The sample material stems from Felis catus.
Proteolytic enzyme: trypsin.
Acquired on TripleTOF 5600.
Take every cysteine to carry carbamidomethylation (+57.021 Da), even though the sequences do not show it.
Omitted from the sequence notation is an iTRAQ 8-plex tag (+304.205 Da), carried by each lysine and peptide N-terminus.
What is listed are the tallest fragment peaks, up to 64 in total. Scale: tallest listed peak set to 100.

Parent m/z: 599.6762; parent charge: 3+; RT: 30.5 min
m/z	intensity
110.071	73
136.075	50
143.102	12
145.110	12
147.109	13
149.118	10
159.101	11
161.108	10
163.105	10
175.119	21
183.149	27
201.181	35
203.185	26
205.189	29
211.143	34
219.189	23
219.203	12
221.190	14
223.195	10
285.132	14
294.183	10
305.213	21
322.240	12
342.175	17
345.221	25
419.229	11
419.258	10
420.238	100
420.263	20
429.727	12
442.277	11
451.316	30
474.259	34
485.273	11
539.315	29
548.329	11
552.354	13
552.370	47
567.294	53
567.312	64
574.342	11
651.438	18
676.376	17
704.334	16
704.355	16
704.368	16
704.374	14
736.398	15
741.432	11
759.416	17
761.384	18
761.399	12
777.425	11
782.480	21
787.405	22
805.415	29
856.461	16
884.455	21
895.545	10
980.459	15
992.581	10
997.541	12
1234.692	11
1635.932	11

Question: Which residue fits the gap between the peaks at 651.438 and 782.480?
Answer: Observed 131.042, residue mass 131.040, matched to methionine (M).

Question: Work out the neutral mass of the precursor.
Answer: From (m/z − 1.00728) × 3 we get 1796.007 Da.

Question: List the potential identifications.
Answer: DFHTPIMVTK [99%]

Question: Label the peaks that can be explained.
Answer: 110.071 is imm(H); 305.213 is whole tag; 420.238 is b(1); 451.316 is y(1); 539.315 is a(2); 552.370 is y(2); 567.312 is b(2); 651.438 is y(3); 676.376 is a(3); 704.368 is b(3); 777.425 is a(4); 782.480 is y(4); 787.405 is b(4)-H2O; 805.415 is b(4); 884.455 is b(5)-H2O; 895.545 is y(5); 997.541 is b(6)-H2O

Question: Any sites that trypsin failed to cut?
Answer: No, none.